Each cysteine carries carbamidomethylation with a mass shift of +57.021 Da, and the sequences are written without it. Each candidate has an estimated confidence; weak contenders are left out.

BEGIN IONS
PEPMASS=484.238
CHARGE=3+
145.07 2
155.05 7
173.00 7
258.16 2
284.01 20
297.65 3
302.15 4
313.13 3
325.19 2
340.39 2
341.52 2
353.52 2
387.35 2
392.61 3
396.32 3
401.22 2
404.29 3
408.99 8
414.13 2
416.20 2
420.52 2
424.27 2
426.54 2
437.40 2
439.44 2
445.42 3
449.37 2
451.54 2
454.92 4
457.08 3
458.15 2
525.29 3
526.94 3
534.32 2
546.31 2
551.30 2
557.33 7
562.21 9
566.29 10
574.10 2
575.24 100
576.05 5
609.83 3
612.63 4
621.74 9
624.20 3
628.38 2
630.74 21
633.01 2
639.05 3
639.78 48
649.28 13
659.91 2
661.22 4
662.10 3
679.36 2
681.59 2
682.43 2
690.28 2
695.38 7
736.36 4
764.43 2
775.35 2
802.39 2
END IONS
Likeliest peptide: ATEPSKTSSSAQEK
How sure: 0.99
Calculated monoisotopic mass: 1449.6947 Da | Intensity explained: 65% | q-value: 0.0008 | From protein: Protein bassoon (Bsn, O88737) | Position in protein: 608-621 | Stretches of unproven order: A1-T2, S5-T7, S10-A11, Q12-K14
Peak assignments: y3 +QEK 404.29, y5 +SA 562.21, y6 +S 649.28, y6(2+) 325.19, y7 +S 736.36, y10(2+) +SKT 526.94, y11(2+) +P 575.24, y12(2+) +E 639.78, b2 +AT 173.00, b3 +E 302.15, b8 802.39, y11-H2O(2+) 566.29, y12-H2O(2+) 630.74, b2-H2O 155.05, b3-H2O 284.01

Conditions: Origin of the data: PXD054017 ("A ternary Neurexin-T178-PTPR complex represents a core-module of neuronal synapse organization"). The study covers Mus musculus and Rattus norvegicus. Recorded for this sample: material: brain membrane fraction; treatment: affinity purification with anti-NRX1A; method: Orbitrap Elite, CID top10. Cleaved with trypsin. Expect fragment mass errors of up to 0.5 m/z.